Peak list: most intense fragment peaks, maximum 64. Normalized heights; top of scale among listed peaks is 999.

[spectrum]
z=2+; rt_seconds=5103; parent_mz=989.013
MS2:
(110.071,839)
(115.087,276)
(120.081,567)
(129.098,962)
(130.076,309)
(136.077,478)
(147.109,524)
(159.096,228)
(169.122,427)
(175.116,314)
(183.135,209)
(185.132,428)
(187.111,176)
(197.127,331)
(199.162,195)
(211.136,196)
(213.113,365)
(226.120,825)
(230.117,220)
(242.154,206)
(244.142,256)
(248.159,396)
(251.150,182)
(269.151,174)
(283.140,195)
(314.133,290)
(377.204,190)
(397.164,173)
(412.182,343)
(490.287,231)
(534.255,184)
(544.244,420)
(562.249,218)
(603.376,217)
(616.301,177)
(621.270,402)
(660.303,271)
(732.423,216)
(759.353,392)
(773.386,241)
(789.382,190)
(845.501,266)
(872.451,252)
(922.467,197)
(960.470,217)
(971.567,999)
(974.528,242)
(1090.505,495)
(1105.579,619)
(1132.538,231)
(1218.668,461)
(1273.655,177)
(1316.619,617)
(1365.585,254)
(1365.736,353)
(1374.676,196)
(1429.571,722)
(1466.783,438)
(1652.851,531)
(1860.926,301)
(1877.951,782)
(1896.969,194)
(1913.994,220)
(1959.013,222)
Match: VPQGETFIMELELLETK
Match probability: 0.99
Lower-ranked matches: none in contention
Modified residues: none
Molecular formula: C89H145N19O29S
Monoisotopic mass: 1976.0176 Da
Explained intensity: 34%
Source protein: Alpha-2-HS-glycoprotein-like (AHSG, A0AAD8D2Z1)
Neutral mass: 1976.011 Da
Order taken from the database: G4-E5, T16-K17
Annotated peaks: 248.159 y2+, 377.204 y3+, 490.287 y4+, 603.376 y5+, 732.423 y6+, 845.501 y7+, 974.528 y8+, 1105.579 y9+, 1218.668 y10+, 1365.736 y11+, 1466.783 y12+, 1652.851 y14+, 1877.951 y16+, 197.127 b2+, 872.451 b8+, 1132.538 b10+, 1374.676 b12+, 1860.926 y16-NH3+, 283.140 internal PQG, 412.182 internal PQGE, 660.303 internal PQGETF, 120.081 imm F

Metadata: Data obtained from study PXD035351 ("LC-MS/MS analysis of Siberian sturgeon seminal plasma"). The sample is from Acipenser baerii. Seminal plasma by double centrifugation, 3 kDa concentration; TCEP reduction, MMTS alkylation, trypsin digestion, HLB desalting; Evosep One with C18 column, Orbitrap Exploris 480 DDA HCD, four MS1 ranges (350-600, 600-800, 800-1400, 350-1400 m/z). Experimental condition: material: seminal plasma; treatment: LH-RH injection. Proteolysis: trypsin. Analysis was carried out on Orbitrap Exploris 480.